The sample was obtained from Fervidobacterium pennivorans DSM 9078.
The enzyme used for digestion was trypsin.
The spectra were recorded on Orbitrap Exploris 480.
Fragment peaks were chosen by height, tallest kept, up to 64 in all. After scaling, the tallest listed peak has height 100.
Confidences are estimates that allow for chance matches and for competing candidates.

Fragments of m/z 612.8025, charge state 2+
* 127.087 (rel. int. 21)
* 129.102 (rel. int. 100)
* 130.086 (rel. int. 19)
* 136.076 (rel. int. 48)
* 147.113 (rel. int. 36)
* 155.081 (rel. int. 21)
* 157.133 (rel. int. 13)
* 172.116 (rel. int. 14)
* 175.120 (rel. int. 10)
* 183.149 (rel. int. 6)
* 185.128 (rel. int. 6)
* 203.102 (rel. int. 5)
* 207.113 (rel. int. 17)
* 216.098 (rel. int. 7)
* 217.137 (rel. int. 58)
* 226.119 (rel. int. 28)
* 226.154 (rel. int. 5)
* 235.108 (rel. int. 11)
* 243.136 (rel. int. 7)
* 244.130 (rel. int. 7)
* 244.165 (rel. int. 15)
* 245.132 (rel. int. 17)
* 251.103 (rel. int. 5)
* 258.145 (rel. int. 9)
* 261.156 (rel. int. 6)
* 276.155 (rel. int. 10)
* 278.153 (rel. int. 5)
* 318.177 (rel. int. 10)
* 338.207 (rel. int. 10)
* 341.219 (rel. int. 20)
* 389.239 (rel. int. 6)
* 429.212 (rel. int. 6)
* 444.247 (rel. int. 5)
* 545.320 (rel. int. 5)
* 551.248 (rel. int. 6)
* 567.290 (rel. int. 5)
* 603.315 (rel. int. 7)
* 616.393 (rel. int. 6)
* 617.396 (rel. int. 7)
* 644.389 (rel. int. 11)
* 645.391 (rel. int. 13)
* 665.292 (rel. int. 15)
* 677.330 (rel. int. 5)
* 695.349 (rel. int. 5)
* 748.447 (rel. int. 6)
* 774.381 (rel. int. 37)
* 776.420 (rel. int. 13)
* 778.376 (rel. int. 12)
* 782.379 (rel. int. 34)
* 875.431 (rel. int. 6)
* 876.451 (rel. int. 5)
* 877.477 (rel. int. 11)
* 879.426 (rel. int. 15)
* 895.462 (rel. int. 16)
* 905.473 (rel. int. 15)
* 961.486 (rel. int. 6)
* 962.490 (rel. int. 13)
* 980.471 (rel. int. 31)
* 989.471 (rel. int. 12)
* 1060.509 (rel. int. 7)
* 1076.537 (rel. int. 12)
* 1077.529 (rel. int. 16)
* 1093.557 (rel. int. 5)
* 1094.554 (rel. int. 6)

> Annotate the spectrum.
147.113: y1 +K | 278.153: y2 +M | 551.248: y5 +GSE | 665.292: y6 +N | 778.376: y7 +I | 879.426: y8 +T | 980.471: y9 +T | 1093.557: y10 +L | 245.132: b2 +ML | 129.102: y1-H2O | 130.086: y1-NH3 | 1076.537: y10-NH3 | 429.212: b4-H2O | 217.137: a2 | 1094.554: y10 iso1

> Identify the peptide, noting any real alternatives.
MLTTINGSEMK (secure)

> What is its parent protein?
DAK2 domain fusion protein YloV (Ferpe_0055, H9U9M4), residues 1 to 11.